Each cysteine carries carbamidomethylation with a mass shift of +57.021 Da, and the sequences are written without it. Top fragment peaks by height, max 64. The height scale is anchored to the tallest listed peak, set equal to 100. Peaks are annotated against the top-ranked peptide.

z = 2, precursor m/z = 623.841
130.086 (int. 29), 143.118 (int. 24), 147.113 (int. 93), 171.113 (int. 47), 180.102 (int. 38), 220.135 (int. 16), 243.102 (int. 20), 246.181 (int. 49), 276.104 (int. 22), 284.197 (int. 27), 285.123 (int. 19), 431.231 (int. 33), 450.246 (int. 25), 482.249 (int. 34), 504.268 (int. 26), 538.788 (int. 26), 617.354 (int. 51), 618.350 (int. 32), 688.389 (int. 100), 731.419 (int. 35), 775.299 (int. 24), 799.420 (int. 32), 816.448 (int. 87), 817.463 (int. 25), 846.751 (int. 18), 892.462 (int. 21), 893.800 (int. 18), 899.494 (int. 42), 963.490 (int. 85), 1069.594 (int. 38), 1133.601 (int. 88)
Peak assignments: 147.113 -> y1 +K, 246.181 -> y2 +V, 504.268 -> y4 +EE, 617.354 -> y5 +L, 688.389 -> y6 +A, 816.448 -> y7 +Q, 963.490 -> y8 +M[+15.9949], 482.249 -> y8²⁺, 538.788 -> y9²⁺ +L, 1133.601 -> y10 +G, 171.113 -> b2 +IG, 284.197 -> b3 +L, 431.231 -> b4 +M[+15.9949], 130.086 -> y1-NH3, 799.420 -> y7-NH3, 450.246 -> y8-CH4SO²⁺, 1069.594 -> y10-CH4SO, 143.118 -> a2, 276.104 -> internal M[+15.9949]Q
Top hit: IGLM[+15.9949]QALEEVK
How sure: 0.99
Mods: oxidation on M4 | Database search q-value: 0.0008 | Source protein: Multifunctional fusion protein (RvY_09609-1, A0A1D1V9Y7) | Protein positions: 34-44 | Observed mass: 1245.667 Da | Residues whose order the peaks leave open: none

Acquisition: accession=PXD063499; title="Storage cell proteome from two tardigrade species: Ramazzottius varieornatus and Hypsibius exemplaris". The study's record names Ramazzottius varieornatus and Hypsibius exemplaris. Recorded for this sample: material: storage cells; treatment: starved 48 h. Digested with trypsin. Spectra were recorded on Orbitrap Exploris 480 using HCD fragmentation.